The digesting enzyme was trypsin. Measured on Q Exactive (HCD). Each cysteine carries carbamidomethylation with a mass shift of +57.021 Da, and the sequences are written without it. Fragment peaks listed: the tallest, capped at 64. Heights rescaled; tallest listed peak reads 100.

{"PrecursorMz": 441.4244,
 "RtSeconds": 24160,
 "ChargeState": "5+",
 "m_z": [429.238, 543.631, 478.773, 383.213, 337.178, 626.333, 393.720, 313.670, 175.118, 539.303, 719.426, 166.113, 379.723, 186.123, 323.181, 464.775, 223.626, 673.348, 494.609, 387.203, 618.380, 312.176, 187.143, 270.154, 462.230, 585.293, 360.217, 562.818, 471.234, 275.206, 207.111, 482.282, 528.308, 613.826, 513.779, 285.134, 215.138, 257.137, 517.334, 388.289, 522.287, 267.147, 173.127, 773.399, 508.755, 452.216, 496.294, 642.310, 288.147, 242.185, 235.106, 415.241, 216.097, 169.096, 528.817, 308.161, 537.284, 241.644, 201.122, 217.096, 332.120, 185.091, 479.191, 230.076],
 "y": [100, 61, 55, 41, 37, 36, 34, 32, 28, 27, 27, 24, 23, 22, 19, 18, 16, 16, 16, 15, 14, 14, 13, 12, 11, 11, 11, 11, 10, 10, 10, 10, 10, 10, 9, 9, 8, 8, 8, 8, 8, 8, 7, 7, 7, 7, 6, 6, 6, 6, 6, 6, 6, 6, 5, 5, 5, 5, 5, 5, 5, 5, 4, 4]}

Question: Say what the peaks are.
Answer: y1 +R (175.118), y2 +H (312.176), y3 +A (383.213), y4 +V (482.282), y4(2+) (241.644), y5 +G (539.303), y5(2+) (270.154), y6 +S (626.333), y6(2+) (313.670), y7 +F (773.399), y7(2+) (387.203), b2 +LT (215.138), b9(2+) (471.234), b11(2+) +ID (585.293), b12(2+) +N (642.310), y9-H2O(2+) (508.755), b9-H2O(2+) (462.230), a2 (187.143), internal GKH (323.181)

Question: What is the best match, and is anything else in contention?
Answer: LTGKHETSSIDNFFSGVAHR
Confidence in the match: high, 99%
Likely interfering peptide: LRHEHIAVVSQNVTTELKK, charge 5, m/z 441.25; its peaks: y2 (275.206), y3 (388.289), y4 (517.334), y5 (618.380), b5 (673.348), y6 (719.426)